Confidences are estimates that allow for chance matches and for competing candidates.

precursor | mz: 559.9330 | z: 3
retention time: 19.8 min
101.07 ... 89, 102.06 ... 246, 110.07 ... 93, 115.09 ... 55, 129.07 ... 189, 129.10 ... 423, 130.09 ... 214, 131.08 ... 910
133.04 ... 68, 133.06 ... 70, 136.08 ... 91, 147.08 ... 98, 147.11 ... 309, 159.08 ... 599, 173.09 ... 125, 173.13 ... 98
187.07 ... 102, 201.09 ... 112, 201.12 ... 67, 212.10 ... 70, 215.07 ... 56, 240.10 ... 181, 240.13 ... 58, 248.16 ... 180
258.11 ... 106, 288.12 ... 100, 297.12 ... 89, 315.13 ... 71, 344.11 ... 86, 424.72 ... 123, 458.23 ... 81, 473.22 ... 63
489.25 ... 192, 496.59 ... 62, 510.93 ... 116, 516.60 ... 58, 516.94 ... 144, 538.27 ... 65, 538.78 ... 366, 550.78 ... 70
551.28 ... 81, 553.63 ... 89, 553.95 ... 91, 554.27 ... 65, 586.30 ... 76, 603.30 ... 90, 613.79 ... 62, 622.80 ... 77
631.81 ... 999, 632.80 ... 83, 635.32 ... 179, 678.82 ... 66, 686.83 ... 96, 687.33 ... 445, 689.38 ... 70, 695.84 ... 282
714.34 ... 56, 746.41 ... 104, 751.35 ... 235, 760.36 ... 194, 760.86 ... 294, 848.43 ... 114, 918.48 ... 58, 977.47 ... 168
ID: SAEQGEVENGRC[+57.0215]ITK (prob. 0.99)
Modifications: carbamidomethylation on C12; Calculated monoisotopic mass: 1676.7788 Da; Cleavages seen: 9 of 14; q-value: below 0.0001
Matched peaks:
| m/z | ion |
|---|---|
| 101.07 | immonium Q |
| 102.06 | immonium E |
| 129.10 | y1-H2O |
| 130.09 | y1-NH3 |
| 131.08 | a2 |
| 133.04 | immonium C(cam) |
| 147.11 | y1 |
| 159.08 | b2 |
| 173.09 | int AE-CO |
| 187.07 | int GE |
| 201.09 | int AE |
| 240.10 | int EQ-H2O |
| 248.16 | y2 |
| 258.11 | int EQ |
| 288.12 | b3 |
| 297.12 | int EQG-H2O |
| 315.13 | int EQG |
| 424.72 | y7++ |
| 489.25 | y8++ |
| 538.78 | y9++ |
| 603.30 | y10++ |
| 622.80 | y11-H2O++ |
| 631.81 | y11++ |
| 686.83 | y12-H2O++ |
| 687.33 | y12-NH3++ |
| 695.84 | y12++ |
| 751.35 | y13-H2O++ |
| 760.36 | y13++ |
| 760.86 | y13++ isotope |
| 848.43 | y7 |
| 977.47 | y8 |

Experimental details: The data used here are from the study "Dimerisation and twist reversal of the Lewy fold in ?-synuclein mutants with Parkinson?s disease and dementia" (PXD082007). Species of origin: Homo sapiens. Conditions of this sample: material: brain; extract: sarkosyl-insoluble fraction; clinical group: Parkinson's disease; method: label-free LC-MS/MS, Q Exactive Plus. Peptides were produced with trypsin as the protease. Acquired with HCD fragmentation.